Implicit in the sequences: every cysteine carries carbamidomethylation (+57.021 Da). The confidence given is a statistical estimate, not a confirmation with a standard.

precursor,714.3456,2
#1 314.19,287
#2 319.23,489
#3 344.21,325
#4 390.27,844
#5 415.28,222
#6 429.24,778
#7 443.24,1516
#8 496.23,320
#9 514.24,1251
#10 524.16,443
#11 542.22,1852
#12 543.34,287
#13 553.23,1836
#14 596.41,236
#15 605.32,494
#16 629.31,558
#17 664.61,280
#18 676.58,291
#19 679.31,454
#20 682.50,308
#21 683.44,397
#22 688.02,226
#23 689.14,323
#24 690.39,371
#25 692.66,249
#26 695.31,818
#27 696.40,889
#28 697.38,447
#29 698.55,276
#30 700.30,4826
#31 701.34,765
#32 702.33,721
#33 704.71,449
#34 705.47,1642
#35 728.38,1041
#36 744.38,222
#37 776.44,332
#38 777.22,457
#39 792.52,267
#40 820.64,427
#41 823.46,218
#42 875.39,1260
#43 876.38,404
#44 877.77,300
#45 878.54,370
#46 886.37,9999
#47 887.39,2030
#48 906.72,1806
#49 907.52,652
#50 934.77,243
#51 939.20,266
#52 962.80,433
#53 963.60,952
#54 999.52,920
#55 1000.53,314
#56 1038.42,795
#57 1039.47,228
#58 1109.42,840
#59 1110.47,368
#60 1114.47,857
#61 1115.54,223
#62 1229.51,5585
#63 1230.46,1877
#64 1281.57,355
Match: VVDDIWFYAGDK
Est. probability: 99%
Elemental formula: C68H94N14O20
Calculated mass: 1426.6769 Da
Precursor error: -0.2 ppm
Explained intensity: 71%
Bond coverage: 9 of 11
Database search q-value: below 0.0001
Fragment assignments:
#1 314.19,287 b3
#2 319.23,489 y3
#3 344.21,325 ?
#4 390.27,844 y4
#5 415.28,222 ?
#6 429.24,778 b4
#7 443.24,1516 ?
#8 496.23,320 ?
#9 514.24,1251 a5
#10 524.16,443 b5-H2O
#11 542.22,1852 b5
#12 543.34,287 b5 13C
#13 553.23,1836 y5
#14 596.41,236 ?
#15 605.32,494 ?
#16 629.31,558 ?
#17 664.61,280 ?
#18 676.58,291 ?
#19 679.31,454 ?
#20 682.50,308 ?
#21 683.44,397 ?
#22 688.02,226 ?
#23 689.14,323 ?
#24 690.39,371 ?
#25 692.66,249 ?
#26 695.31,818 ?
#27 696.40,889 ?
#28 697.38,447 ?
#29 698.55,276 ?
#30 700.30,4826 y6
#31 701.34,765 y6 13C
#32 702.33,721 ?
#33 704.71,449 ?
#34 705.47,1642 prec-H2O(2+)
#35 728.38,1041 b6
#36 744.38,222 ?
#37 776.44,332 ?
#38 777.22,457 ?
#39 792.52,267 ?
#40 820.64,427 ?
#41 823.46,218 ?
#42 875.39,1260 b7
#43 876.38,404 b7 13C
#44 877.77,300 ?
#45 878.54,370 ?
#46 886.37,9999 y7
#47 887.39,2030 y7 13C
#48 906.72,1806 ?
#49 907.52,652 ?
#50 934.77,243 ?
#51 939.20,266 ?
#52 962.80,433 ?
#53 963.60,952 ?
#54 999.52,920 y8
#55 1000.53,314 y8 13C
#56 1038.42,795 b8
#57 1039.47,228 b8 13C
#58 1109.42,840 b9
#59 1110.47,368 b9 13C
#60 1114.47,857 y9
#61 1115.54,223 y9 13C
#62 1229.51,5585 y10
#63 1230.46,1877 y10 13C
#64 1281.57,355 b11

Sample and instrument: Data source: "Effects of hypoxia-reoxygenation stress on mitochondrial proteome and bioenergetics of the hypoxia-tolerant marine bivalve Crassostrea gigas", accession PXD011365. Sampled organism(s): Magallana gigas. The sample: material: gill mitochondria; extract: phosphoprotein-enriched mitochondrial proteins. The enzyme used for digestion was trypsin. Fragment masses are of low resolution, good to about 0.5 m/z.